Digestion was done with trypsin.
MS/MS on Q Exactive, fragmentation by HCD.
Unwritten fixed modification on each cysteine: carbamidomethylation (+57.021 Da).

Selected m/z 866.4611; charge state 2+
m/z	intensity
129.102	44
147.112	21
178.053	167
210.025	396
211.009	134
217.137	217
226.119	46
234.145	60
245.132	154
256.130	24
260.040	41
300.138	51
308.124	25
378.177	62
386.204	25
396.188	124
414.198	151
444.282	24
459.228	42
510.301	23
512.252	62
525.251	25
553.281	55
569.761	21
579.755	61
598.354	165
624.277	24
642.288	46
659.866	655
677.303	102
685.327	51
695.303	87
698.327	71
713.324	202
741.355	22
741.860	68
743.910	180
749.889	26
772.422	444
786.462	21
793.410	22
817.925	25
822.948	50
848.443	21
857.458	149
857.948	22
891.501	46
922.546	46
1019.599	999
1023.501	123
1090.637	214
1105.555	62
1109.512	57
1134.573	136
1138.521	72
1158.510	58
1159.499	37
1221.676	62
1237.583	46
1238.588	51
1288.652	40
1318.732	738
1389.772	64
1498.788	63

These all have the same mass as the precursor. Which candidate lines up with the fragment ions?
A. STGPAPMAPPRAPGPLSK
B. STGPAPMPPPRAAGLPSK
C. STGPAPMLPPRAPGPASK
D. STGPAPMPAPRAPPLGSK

A - STGPAPMAPPRAPGPLSK. Match counts for b and y ions: 23 for A, 17 for B, 15 for C and 18 for D.

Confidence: 0.99
Annotated peaks:
129.102 y1-H2O
147.112 y1
226.119 GPA internal
234.145 y2
256.130 TGP internal
300.138 APM internal
386.204 a5
396.188 b5-H2O
414.198 b5
444.282 y4
510.301 y10²⁺
598.354 y6
624.277 b7-H2O
642.288 b7
659.866 y13²⁺
713.324 b8
743.910 y15²⁺
749.889 b16²⁺
772.422 y16²⁺
793.410 b17²⁺
822.948 y17²⁺
857.458 parent-H2O²⁺
857.948 parent-NH3²⁺
922.546 y9
1019.599 y10
1090.637 y11
1134.573 b12
1221.676 y12
1288.652 b14
1318.732 y13
1389.772 y14
1498.788 b16